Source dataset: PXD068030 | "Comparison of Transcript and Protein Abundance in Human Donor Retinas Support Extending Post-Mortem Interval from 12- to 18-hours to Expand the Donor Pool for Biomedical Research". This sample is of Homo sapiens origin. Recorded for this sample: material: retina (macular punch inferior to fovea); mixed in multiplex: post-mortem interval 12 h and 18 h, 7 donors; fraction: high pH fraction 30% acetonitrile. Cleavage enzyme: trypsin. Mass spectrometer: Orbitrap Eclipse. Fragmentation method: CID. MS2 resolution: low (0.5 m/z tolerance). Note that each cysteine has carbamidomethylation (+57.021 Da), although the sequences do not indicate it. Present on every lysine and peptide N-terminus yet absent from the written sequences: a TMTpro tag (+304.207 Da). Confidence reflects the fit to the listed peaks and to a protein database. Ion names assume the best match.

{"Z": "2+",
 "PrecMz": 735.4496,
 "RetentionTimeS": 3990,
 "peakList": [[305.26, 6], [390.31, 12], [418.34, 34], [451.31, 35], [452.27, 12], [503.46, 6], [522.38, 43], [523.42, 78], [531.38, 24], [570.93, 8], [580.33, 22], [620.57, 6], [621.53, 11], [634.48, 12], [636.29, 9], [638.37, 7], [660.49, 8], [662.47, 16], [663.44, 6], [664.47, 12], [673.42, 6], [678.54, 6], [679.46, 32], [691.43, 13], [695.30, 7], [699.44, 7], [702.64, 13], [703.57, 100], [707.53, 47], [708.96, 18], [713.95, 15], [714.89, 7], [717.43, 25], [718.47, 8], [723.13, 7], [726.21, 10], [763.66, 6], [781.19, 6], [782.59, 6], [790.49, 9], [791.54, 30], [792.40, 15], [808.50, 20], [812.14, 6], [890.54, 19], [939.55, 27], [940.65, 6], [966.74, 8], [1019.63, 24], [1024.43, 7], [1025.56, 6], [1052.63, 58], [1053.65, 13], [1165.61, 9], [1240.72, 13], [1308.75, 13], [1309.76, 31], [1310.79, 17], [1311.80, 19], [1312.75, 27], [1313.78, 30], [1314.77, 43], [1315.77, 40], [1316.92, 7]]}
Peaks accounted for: 451.31 y_1 +K, 580.33 y_2 +E, 679.46 y_3 +V, 808.50 y_4 +E, 939.55 y_5 +M, 1052.63 y_6 +L, 418.34 b_1 +I, 531.38 b_2 +L, 662.47 b_3 +M, 791.54 b_4 +E, 890.54 b_5 +V, 1019.63 b_6 +E, 790.49 y_4-H2O, 390.31 a_1, 503.46 a_2, 634.48 a_3, 452.27 y_1 isotope, 663.44 b_3 isotope, 792.40 b_4 isotope, 940.65 y_5 isotope, 1053.65 y_6 isotope
Peptide call: ILMEVEK - almost certain, 99%
Chemical formula: C54[13C]14H118N10[15N]4O18S
Share of listed intensity explained: 36%
Cleavages seen: 6 of 6
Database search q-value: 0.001
Organism: Homo sapiens
Observed mass: 1468.885 Da
Order taken from the database: none